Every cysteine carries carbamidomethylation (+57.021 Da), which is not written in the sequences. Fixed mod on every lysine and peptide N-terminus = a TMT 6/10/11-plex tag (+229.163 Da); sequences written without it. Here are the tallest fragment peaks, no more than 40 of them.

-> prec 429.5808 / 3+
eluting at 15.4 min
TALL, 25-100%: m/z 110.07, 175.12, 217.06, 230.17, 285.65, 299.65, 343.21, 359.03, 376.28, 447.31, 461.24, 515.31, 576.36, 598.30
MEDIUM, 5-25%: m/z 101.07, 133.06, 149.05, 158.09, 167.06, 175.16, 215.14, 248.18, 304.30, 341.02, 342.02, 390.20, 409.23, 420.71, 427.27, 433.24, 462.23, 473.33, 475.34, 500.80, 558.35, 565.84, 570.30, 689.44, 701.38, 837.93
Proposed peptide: CAHIEAK
P(correct): 99%
Modified residues: only the fixed ones
Chemical formula: C50[13C]8H97N13[15N]2O15S
Calculated monoisotopic mass: 1285.7218 Da
Mass error: -1.0 ppm
Backbone bonds with an ion: 6 of 6
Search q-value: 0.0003
Labelled peaks: imm. H at 110.07, cleaved tag at 230.17, b3^2 at 299.65, y1 at 376.28, b1 at 390.20, b5^2 at 420.71, y2 at 447.31, b2 at 461.24, y3-18 at 558.35, a3 at 570.30, y3 at 576.36, b3 at 598.30, y4 at 689.44

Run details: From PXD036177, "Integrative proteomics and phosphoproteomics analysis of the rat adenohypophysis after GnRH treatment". The sample was obtained from Rattus norvegicus. Experimental condition: material: adenohypophysis; multiplexed conditions: negative control and GnRH (gonadorelin) treated. Proteolysis: trypsin. Setup: Q Exactive HF, HCD.